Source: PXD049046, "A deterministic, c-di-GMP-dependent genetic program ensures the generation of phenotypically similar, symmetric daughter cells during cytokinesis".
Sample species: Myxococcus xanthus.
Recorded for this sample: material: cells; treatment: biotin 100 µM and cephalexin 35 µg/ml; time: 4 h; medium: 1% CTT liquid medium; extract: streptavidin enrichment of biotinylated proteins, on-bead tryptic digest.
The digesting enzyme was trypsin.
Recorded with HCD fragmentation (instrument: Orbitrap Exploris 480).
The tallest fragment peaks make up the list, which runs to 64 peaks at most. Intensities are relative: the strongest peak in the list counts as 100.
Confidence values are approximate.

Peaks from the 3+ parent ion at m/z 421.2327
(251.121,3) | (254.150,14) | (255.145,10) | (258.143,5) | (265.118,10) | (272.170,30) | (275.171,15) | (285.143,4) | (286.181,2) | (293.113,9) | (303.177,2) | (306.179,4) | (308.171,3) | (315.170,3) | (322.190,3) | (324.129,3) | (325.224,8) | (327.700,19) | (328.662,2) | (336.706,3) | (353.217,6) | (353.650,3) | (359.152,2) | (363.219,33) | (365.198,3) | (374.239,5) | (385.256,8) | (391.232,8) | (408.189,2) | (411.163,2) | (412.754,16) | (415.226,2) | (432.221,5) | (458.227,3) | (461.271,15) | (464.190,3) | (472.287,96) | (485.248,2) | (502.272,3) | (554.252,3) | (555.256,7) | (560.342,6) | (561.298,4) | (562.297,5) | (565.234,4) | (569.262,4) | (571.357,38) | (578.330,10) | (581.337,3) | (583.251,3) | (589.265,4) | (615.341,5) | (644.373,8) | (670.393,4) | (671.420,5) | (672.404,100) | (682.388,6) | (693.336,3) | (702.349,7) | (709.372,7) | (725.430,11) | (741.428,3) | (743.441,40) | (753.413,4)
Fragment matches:
275.171,y3 +AGK
374.239,y4 +V
461.271,y5 +S
560.342,y6 +V
458.227,b4
589.265,b5 +M
702.349,b6 +L
258.143,y3-NH3
415.226,p-H2O(3+)
Candidates, best first:
1. VDKDMLVSVAGK [90%]
Modifications: none | Formula: C54H96N14O18S | Theoretical neutral mass: 1260.6748 Da | Matched intensity: 9% | Bond coverage: 6 of 11 | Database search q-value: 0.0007 | Stretches of unproven order: V1-D4, A10-K12